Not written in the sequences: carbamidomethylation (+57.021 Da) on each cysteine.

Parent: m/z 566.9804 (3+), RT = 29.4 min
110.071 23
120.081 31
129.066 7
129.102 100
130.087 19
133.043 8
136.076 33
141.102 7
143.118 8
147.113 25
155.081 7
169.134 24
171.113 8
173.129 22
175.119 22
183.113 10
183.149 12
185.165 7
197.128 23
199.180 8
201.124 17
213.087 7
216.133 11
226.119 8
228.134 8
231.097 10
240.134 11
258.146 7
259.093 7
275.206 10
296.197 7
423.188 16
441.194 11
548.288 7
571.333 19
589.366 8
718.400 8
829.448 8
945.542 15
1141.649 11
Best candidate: EEVTVPVVQEGSAVKK
Reliability: 90%
Mods: none
Molecular formula: C74H127N19O26
Precursor error: -0.3 ppm
Share of listed intensity explained: 45%
Observed mass: 1697.919 Da
Assigned peaks:
  147.113 y1 +K
  275.206 y2 +K
  589.366 y6
  718.400 y7 +E
  945.542 y9 +VQ
  1141.649 y11 +PV
  571.333 y11^2+
  259.093 b2 +EE
  129.102 y1-H2O
  130.087 y1-NH3
  829.448 y8-NH3
  441.194 b4-H2O
  231.097 a2
  240.134 int. SAV-H2O
  258.146 int. SAV
  296.197 int. VPV

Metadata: Conditions of this sample: run type: standard. The peptide ions were fragmented by HCD. Source: synthetic peptides.